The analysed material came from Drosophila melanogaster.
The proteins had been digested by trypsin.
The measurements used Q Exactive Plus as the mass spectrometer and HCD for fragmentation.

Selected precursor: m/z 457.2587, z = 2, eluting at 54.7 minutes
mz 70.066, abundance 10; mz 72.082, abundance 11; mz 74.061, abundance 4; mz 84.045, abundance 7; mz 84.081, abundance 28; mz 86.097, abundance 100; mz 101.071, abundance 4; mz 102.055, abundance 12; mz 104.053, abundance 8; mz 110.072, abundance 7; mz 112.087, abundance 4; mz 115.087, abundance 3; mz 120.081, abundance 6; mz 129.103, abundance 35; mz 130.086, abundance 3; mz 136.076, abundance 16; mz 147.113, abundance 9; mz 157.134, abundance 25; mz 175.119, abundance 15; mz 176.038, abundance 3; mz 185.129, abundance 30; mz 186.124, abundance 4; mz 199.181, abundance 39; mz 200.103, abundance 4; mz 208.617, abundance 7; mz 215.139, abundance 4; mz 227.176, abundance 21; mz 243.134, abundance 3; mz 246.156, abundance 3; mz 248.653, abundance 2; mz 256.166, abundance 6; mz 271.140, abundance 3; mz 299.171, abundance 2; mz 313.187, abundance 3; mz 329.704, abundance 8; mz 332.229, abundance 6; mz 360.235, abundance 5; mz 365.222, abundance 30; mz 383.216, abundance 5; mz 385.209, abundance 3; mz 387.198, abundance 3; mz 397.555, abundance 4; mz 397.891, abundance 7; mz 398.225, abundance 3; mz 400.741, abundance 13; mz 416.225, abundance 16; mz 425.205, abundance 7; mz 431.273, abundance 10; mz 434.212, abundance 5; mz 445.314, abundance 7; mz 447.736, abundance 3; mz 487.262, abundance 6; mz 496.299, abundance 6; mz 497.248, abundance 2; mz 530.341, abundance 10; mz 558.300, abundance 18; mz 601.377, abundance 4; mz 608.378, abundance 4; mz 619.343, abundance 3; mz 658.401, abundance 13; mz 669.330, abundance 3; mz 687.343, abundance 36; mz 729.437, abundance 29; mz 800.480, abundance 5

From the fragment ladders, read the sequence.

The neutral mass calculated from the precursor m/z 457.2587 and charge 2+ is 912.503 Da.

y series (read from the C-terminus; start 19.018, water plus a proton):
y1 175.119: +156.101 = R
y 416.225: +241.106 = a gap of unknown composition
y 487.262: +71.037 = A
y 558.300: +71.038 = A
y 687.343: +129.043 = E
Difference between MH+ and the last y ion: 226.17 = tentatively L/I + L/I

Together the steps give <gap 226.17>EAA<gap 241.106>R, with each open stretch written as its mass.

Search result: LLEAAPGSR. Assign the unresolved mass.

- LL: calculated 226.168, observed 226.17
- PGS: calculated 241.106, observed 241.106
Calculated mass 912.503 Da; observed 912.503 Da.

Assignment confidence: 99%
Assigned peaks: 86.10 -> imm L/I | 199.18 -> a2 | 687.34 -> y7 | 227.18 -> b2 | 558.30 -> y6 | 416.23 -> y4 | 175.12 -> y1 | 102.06 -> imm E | 70.07 -> imm P | 84.05 -> imm E-H2O | 208.62 -> y4²⁺ | 487.26 -> y5 | 200.10 -> y4-NH3²⁺ | 112.09 -> imm R-NH3 | 385.21 -> int. LEAA | 271.14 -> y6-NH3²⁺ | 669.33 -> y7-H2O